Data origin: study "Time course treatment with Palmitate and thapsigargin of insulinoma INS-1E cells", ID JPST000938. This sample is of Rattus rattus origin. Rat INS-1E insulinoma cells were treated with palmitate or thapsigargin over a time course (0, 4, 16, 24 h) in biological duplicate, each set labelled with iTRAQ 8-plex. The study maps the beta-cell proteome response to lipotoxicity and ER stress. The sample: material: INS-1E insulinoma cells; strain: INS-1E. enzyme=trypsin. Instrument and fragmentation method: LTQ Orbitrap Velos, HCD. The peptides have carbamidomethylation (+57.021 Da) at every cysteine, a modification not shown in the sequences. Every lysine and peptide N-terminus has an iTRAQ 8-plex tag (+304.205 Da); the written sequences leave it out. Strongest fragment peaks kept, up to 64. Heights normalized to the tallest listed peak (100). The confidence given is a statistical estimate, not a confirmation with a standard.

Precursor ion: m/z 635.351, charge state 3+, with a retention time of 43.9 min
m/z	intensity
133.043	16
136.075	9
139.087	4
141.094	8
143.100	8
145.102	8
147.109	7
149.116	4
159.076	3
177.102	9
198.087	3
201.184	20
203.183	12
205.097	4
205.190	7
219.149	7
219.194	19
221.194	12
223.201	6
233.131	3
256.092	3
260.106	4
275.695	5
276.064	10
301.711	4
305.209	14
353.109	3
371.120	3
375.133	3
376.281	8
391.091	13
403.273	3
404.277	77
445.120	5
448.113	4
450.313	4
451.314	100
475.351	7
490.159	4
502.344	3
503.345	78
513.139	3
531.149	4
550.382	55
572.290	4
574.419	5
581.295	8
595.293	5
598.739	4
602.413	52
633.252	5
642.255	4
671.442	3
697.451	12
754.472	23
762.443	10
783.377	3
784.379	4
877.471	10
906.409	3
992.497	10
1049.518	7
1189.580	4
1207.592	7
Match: VVVCDN[Deamidated]GTGFVK
How sure: near certain, 99%
Alternatives: none close
Modifications: deamidation on N6; Formula: C70[13C]14H138N20[15N]2O25S; Theoretical neutral mass: 1903.0335 Da; Backbone bonds with an ion: 11 of 11; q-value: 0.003; From protein: Actin-related protein 2 (Actr2, Q5M7U6); Residues: 8-19; Measured neutral mass: 1903.031 Da
Assignments: [(451.31, "y1"), (503.35, "b2"), (404.28, "b1"), (550.38, "y2"), (602.41, "b3"), (754.47, "y4"), (133.04, "imm. C(cam)"), (305.21, "intact tag"), (391.09, "int CDN[Deamidated]"), (697.45, "y3"), (877.47, "b5"), (992.50, "b6"), (276.06, "int CD"), (762.44, "b4"), (177.10, "int GF-28"), (376.28, "a1"), (1207.59, "b9"), (475.35, "a2"), (1049.52, "b7"), (574.42, "a3"), (275.70, "y2^2"), (448.11, "int CDN[Deamidated]G"), (260.11, "int VC"), (490.16, "int VCDN[Deamidated]"), (1189.58, "b9-18"), (205.10, "int GF"), (375.13, "int VCD"), (159.08, "int GT")]